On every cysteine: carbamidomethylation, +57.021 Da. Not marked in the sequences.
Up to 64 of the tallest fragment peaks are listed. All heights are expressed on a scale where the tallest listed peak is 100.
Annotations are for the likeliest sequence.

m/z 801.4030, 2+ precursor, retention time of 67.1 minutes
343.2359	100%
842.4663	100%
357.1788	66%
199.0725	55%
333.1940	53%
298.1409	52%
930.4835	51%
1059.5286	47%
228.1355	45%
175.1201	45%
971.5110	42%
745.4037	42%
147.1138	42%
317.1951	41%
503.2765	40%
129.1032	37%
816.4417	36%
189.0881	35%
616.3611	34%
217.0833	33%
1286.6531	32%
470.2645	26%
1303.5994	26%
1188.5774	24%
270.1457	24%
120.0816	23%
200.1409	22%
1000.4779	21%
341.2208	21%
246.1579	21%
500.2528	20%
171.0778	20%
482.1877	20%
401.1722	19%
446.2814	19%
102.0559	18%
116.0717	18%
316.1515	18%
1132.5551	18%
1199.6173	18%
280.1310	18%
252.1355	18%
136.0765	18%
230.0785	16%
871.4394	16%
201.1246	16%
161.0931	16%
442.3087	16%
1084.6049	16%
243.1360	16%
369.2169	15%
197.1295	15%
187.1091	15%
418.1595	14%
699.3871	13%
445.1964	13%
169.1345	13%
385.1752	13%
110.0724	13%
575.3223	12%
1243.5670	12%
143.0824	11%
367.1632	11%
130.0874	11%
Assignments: 147.11 (y1); 343.24 (y3); 442.31 (y4); 842.47 (y8); 971.51 (y9); 1199.62 (y11); 1286.65 (y12); 217.08 (b2); 316.15 (b3); 129.10 (y1-H2O); 130.09 (y1-NH3); 199.07 (b2-H2O); 298.14 (b3-H2O); 385.18 (b4-H2O); 102.06 (a1); 189.09 (a2); 401.17 (int EPSS); 445.20 (int SDIE)
Leading candidate: ESVSDIEPSSEVPVK
Confidence: confident, 99%
Modifications: none
Formula: C68H112N16O28
Intensity explained: 37%
Backbone bonds with an ion: 8 of 14
From protein: Mitochondrial genome maintenance protein MGM101 (MGM101, Q5AI97)
Location: 64-78
Protein's organism: Candida albicans
Observed mass: 1600.791 Da
Residues the ladder does not order: E1-S2, D5-I6, P8-E11, P13-V14
Likely interfering peptide: SGSQNEEGDFTYLR, 2+, precursor 801.86. Ions: 175.12 (y1); 699.39 (y5); 871.44 (y7); 1000.48 (y8); 1243.57 (y10)

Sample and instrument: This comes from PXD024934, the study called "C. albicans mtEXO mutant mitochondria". The material is from Candida albicans. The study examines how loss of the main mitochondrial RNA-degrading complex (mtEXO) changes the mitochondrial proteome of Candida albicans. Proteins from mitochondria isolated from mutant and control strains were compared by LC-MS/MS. Conditions of this sample: material: isolated mitochondria; extract: FASP trypsin digest. Digestion was done with trypsin. The fragmentation method was HCD, and the measurements were made on LTQ Orbitrap Elite.